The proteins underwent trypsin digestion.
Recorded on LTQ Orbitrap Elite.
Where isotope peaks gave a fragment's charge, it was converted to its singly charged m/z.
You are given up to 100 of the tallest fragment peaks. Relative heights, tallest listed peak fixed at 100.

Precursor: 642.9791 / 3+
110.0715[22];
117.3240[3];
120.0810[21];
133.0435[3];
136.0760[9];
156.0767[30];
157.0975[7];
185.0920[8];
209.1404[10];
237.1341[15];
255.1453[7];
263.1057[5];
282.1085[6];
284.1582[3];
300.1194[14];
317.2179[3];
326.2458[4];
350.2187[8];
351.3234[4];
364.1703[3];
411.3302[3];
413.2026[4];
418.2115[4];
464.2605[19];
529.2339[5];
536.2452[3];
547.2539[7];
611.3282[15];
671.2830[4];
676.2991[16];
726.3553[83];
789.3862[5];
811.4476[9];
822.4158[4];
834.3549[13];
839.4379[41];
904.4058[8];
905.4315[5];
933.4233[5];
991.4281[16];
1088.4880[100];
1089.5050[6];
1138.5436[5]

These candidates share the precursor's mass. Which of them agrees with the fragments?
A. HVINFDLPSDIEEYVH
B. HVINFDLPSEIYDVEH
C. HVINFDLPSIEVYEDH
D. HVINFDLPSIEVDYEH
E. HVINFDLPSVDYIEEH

Candidate A.

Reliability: 99%
Peak assignments: 110.0715 = immonium H, 120.0810 = immonium F, 136.0760 = immonium Y, 156.0767 = y1, 157.0975 = int(PS-28), 185.0920 = int(PS), 209.1404 = a2, 237.1341 = b2, 255.1453 = y2, 282.1085 = int(PSD-18), 300.1194 = int(PSD), 350.2187 = b3, 413.2026 = int(DLPS), 418.2115 = y3, 464.2605 = b4, 529.2339 = y4-18, 547.2539 = y4, 611.3282 = b5, 671.2830 = int(PSDIEE), 676.2991 = y5, 726.3553 = b6, 789.3862 = y6, 811.4476 = a7, 822.4158 = b7-17, 839.4379 = b7, 904.4058 = y7, 991.4281 = y8, 1088.4880 = y9, 1138.5436 = b10